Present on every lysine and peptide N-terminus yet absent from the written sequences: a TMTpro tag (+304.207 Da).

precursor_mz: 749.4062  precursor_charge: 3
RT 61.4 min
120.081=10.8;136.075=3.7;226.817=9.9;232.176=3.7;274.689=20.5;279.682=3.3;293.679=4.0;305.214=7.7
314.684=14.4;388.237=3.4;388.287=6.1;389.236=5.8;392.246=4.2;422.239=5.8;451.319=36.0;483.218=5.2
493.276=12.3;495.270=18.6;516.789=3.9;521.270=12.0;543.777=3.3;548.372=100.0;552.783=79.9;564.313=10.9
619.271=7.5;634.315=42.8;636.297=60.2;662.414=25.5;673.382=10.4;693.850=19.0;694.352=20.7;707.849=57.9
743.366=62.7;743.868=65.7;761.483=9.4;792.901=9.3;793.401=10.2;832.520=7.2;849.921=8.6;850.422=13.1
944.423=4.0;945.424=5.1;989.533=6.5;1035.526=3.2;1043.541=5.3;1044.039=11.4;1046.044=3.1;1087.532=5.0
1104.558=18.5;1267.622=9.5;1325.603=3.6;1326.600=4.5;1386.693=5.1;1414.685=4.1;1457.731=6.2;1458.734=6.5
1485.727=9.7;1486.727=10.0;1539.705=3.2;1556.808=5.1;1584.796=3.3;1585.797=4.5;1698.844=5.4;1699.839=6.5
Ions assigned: 451.319 = y1+ +K, 548.372 = y2+ +P, 274.689 = y2++, 662.414 = y3+ +N, 761.483 = y4+ +V, 832.520 = y5+ +A, 989.533 = b6+, 495.270 = b6++, 1104.558 = b7+ +D, 552.783 = b7++, 1267.622 = b8+ +Y, 634.315 = b8++, 1414.685 = b9+ +F, 707.849 = b9++, 1485.727 = b10+ +A, 743.366 = b10++, 1584.796 = b11+ +V, 792.901 = b11++, 1698.844 = b12+ +N, 849.921 = b12++, 1087.532 = b7-NH3+, 543.777 = b7-H2O++, 1386.693 = a9+, 1457.731 = a10+, 1556.808 = a11+, 120.081 = immonium F, 136.075 = immonium Y, 305.214 = cleaved tag, 743.868 = b10++ isotope, 793.401 = b11++ isotope, 850.422 = b12++ isotope, 1458.734 = a10+ isotope, 1486.727 = b10+ isotope, 1585.797 = b11+ isotope, 1699.839 = b12+ isotope
Peptide: RLENGDDYFAVNPK (very strong, 99%)
Elemental formula: C88[13C]14H158N22[15N]4O30 | Precursor mass error: -0.9 ppm | Intensity explained: 72% | Measured neutral mass: 2245.197 Da | Residues the ladder does not order: R1-D6

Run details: The proteins were cleaved with trypsin. Instrument: Orbitrap Fusion Lumos.